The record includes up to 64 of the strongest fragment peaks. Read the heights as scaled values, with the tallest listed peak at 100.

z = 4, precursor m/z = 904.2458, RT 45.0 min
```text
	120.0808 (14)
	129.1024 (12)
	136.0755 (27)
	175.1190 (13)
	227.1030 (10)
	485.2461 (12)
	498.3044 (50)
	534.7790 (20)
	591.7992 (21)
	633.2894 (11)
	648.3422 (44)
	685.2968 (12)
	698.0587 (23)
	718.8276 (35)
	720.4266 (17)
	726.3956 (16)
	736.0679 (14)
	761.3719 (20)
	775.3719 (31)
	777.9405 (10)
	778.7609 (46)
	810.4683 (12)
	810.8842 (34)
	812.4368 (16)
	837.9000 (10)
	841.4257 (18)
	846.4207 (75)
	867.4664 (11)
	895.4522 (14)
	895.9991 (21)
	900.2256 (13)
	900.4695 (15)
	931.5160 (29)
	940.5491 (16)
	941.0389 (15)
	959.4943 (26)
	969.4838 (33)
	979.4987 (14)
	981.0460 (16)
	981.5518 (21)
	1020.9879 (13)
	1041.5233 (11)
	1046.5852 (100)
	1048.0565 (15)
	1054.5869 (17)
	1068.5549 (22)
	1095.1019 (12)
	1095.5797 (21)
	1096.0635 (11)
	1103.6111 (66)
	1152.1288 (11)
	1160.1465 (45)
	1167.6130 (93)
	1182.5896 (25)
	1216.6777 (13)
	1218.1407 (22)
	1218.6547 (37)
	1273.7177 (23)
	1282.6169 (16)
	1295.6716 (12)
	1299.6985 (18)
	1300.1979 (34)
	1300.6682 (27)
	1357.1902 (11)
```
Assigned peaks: 846.4207 [b15-NH3^2] | 1160.1465 [y22^2] | 648.3422 [b11^2] | 136.0755 [Imm-Y] | 1182.5896 [b10] | 591.7992 [b10^2] | 726.3956 [y14-NH3^2] | 120.0808 [Imm-F] | 895.4522 [b16-H2O^2] | 175.1190 [y1] | 1216.6777 [y23^2] | 1295.6716 [b11] | 867.4664 [y32^4]
Sequences that fit:
#1 FYPLMKGLMTLDSNPVPIKAALAMRGDIQPGIR (60%)
Observed mass: 3612.954 Da

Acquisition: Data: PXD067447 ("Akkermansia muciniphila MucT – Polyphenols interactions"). Species sampled: Akkermansia muciniphila ATCC BAA-835. Recorded for this sample: strain: MucT (ATCC BAA-835); material: cells; medium: basal medium; treatment: vehicle control; time: 12 h. Proteolysis: trypsin. The instrument was Orbitrap Exploris 480, and the fragmentation method was HCD.